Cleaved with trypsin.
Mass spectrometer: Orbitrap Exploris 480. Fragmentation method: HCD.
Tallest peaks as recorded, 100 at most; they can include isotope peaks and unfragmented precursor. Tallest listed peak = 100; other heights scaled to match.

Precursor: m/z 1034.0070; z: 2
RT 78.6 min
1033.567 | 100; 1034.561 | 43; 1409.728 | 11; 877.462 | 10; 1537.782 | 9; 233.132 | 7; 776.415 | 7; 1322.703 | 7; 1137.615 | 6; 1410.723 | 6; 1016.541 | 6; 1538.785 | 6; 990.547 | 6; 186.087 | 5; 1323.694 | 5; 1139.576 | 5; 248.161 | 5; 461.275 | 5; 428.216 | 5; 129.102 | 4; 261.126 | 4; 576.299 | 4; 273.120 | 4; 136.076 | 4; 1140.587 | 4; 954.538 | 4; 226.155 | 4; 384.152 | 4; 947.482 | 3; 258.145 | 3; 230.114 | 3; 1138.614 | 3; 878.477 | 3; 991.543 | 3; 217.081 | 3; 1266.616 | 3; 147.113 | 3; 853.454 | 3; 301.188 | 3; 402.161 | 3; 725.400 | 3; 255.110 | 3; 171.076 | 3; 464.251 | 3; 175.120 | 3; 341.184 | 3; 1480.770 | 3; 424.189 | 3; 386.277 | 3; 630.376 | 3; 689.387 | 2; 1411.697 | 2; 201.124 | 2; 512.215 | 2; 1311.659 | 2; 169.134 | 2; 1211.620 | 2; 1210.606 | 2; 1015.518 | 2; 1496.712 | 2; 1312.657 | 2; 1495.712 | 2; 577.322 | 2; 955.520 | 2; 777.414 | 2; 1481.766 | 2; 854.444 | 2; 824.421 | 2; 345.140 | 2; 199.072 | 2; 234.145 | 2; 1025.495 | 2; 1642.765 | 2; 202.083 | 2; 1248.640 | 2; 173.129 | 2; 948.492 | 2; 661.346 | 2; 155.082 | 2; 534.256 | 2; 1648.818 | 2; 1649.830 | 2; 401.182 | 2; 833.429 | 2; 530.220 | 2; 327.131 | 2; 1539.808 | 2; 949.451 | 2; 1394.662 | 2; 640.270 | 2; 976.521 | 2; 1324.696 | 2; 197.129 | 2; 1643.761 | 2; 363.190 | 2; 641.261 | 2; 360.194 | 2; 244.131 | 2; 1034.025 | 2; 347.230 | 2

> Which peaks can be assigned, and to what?
y1 +K = 147.113; y2 +T = 248.161; y3 +V = 347.230; y4 +N = 461.275; y5 +D = 576.299; y6 +L = 689.387; y7 +S = 776.415; y8 +T = 877.462; y9 +L = 990.547; y10 +F = 1137.615; y12 +GQ = 1322.703; y13 +S = 1409.728; y14 +A = 1480.770; y15 +G = 1537.782; y16++ +Q = 833.429; b2 +AN = 186.087; b3 +S = 273.120; b4 +E = 402.161; b5 +Q = 530.220; y1-H2O = 129.102; y11-NH3 = 1248.640; y16-NH3 = 1648.818; y16-H2O++ = 824.421; b3-H2O = 255.110; b4-H2O = 384.152; b5-H2O = 512.215; b7-H2O = 640.270; b7-NH3 = 641.261; precursor-NH3++ = 1025.495; int. SL-CO = 173.129; int. SE-H2O = 199.072; int. SL = 201.124; int. NS = 202.083; int. SE = 217.081; int. SEQ-H2O = 327.131; int. SEQ = 345.140; y7 13C = 777.414; y9 13C = 991.543; y10 13C = 1138.614; y13 13C = 1410.723; y14 13C = 1481.766; y15 13C = 1538.785; y16-NH3 13C = 1649.830

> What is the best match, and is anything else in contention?
1. ANSEQGASGQFLTSLDNVTK - 99%

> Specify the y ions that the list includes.
y1, y2, y3, y4, y5, y6, y7, y8, y9, y10, y12, y13, y14, y15 and y16.